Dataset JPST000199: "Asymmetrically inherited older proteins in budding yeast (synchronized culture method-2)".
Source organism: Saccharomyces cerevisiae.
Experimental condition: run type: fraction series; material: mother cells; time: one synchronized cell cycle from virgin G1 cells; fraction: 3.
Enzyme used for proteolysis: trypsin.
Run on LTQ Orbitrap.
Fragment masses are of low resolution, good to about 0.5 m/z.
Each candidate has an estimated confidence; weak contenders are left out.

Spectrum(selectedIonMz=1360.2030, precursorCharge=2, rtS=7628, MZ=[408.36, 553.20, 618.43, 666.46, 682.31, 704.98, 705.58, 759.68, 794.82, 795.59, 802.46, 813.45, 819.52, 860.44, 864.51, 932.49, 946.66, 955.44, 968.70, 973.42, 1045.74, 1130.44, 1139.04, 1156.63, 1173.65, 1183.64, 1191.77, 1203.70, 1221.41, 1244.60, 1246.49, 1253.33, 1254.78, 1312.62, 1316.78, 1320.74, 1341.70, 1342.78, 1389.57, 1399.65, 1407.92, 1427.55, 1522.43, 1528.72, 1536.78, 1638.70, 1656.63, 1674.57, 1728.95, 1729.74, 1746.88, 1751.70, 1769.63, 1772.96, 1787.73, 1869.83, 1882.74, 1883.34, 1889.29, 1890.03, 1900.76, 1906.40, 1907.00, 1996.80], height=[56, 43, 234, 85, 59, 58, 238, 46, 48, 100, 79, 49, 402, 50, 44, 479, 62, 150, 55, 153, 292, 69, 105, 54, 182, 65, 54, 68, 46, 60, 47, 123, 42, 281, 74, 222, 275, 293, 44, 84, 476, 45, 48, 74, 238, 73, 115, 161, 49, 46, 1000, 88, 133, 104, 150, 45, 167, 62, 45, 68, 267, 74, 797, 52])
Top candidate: LTVEGAIEC(cam)PLESFQLLNSPLFNK
Assignment confidence: confident, 99%
Not ruled out: none in contention
Error: -0.9 ppm; Backbone bonds with an ion: 15 of 23; Residues whose order the peaks leave open: L1-T2, G5-E8, P10-L11, P20-L21, F22-K24
Peak assignments:
- 408.36: y3 +FNK
- 618.43: y5 +PL
- 705.58: y6 +S
- 819.52: y7 +N
- 932.49: y8 +L
- 1045.74: y9 +L
- 1173.65: y10 +Q
- 1320.74: y11 +F
- 1407.92: y12 +S
- 1536.78: y13 +E
- 1746.88: y15 +PL
- 1907.00: y16 +C(cam)
- 1139.04: y20++
- 1203.70: y21++ +E
- 1253.33: y22++ +V
- 813.45: b8
- 973.42: b9 +C(cam)
- 1183.64: b11 +PL
- 1312.62: b12 +E
- 1399.65: b13 +S
- 1674.57: b15 +FQ
- 1787.73: b16 +L
- 1900.76: b17 +L
- 802.46: y7-NH3
- 1156.63: y10-NH3
- 1728.95: y15-H2O
- 1890.03: y16-NH3
- 553.20: b6-H2O
- 666.46: b7-H2O
- 795.59: b8-H2O
- 955.44: b9-H2O
- 1528.72: b14-H2O
- 1656.63: b15-H2O
- 1996.80: b18-H2O